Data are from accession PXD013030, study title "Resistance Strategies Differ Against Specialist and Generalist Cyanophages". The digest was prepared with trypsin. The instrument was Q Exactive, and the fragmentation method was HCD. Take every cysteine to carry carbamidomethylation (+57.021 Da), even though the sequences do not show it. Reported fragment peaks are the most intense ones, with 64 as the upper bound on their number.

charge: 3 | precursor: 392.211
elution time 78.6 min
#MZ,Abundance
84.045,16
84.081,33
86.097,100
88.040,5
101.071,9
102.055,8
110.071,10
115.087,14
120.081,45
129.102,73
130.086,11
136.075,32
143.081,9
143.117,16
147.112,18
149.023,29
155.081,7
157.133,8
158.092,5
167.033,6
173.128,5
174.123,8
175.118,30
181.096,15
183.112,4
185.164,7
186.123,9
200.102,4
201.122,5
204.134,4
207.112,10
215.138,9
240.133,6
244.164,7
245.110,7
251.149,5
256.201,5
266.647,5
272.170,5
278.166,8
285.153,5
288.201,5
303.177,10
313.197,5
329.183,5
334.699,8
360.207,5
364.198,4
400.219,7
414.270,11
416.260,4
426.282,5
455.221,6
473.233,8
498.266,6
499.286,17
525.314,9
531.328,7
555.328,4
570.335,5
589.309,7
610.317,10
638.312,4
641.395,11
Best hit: KENTLGPM[Oxidation]LR
P(correct): 0.99
Mods: oxidation on M8
Backbone bonds with an ion: 5 of 9
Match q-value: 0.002
Order not shown by the fragments: K1-T4, P7-M8
Peak identities:
| m/z | ion |
|---|---|
| 84.05 | immonium E-H2O |
| 84.08 | immonium K-NH3 |
| 86.10 | immonium L/I |
| 102.06 | immonium E |
| 158.09 | y1-NH3 |
| 175.12 | y1 |
| 240.13 | b2-H2O |
| 266.65 | y4 2+ |
| 288.20 | y2 |
| 455.22 | b4-H2O |
| 473.23 | b4 |
| 525.31 | y5-CH4SO |
| 589.31 | y5 |